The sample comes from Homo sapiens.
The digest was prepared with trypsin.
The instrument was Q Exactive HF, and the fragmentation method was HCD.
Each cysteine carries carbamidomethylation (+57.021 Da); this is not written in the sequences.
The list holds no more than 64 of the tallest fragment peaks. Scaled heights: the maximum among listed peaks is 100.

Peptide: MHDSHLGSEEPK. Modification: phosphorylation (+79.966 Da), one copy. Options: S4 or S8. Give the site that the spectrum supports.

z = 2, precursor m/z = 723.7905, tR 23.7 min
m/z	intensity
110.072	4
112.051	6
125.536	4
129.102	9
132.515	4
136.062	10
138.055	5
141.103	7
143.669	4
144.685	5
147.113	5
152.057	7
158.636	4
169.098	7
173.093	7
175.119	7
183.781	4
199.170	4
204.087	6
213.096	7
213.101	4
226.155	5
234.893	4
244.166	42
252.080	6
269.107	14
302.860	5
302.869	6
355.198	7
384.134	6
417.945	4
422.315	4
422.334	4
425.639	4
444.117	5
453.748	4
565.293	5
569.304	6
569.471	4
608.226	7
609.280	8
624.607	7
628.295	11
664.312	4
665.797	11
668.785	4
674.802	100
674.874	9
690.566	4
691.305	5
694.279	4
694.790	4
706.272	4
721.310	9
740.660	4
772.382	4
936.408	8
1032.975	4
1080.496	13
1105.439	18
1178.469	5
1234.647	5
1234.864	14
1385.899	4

Putting the modification on S8 matches b5 at 608.226 and b6 at 721.310; putting it on S4 does not. MHDSHLGS(+79.97)EEPK, modified at S8.

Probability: 99%
Explained peaks:
precursor-H3PO4^2: 674.802
y2: 244.166
b10-H3PO4: 1105.439
b2: 269.107
y10-H3PO4: 1080.496
y6-H3PO4: 628.295
y1-H2O: 129.102
b6: 721.310
y11-H3PO4^2: 609.280
b5: 608.226
y3-H2O: 355.198
b3: 384.134
y2-H2O: 226.155
y10: 1178.469
y1: 147.113
Imm-H: 110.072